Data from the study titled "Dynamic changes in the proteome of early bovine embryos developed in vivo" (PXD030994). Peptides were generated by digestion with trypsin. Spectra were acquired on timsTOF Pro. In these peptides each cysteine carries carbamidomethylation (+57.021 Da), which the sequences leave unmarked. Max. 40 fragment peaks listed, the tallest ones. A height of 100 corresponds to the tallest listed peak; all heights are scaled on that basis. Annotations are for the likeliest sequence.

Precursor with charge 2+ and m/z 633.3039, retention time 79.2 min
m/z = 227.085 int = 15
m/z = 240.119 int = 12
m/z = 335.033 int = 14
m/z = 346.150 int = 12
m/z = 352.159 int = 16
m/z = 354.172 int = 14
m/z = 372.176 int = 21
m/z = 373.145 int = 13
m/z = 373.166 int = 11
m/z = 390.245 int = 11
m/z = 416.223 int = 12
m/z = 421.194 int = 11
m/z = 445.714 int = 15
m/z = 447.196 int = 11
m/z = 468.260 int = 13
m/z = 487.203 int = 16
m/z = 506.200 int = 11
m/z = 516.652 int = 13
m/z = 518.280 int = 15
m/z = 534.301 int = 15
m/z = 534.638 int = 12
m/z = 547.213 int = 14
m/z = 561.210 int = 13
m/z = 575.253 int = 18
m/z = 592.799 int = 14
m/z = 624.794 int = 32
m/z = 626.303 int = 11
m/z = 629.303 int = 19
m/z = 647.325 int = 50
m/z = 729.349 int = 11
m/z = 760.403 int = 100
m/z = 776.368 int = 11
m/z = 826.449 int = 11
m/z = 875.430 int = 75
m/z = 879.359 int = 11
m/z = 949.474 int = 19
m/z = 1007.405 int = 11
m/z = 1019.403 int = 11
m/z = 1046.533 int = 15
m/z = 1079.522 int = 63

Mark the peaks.
372.176 int. LEE, 373.166 b3-18, 487.203 int. DLEE, 506.200 b4, 518.280 y4, 624.794 precursor-17^2, 629.303 y5-18, 647.325 y5, 760.403 y6, 875.430 y7, 1079.522 y9

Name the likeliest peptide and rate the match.
WGFDLEELEK
Conf.: high, 99%

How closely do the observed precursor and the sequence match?
Against the calculated m/z of 633.3061, the error is -3.4 ppm.

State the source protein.
Guanine nucleotide-binding protein-like 3 (GNL3, E1BMI6), residues 424 to 433.

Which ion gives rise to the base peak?
For m/z 760.403, the assignment is y6: the last 6 residues (LEELEK), charge 1+.

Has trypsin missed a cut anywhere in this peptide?
No.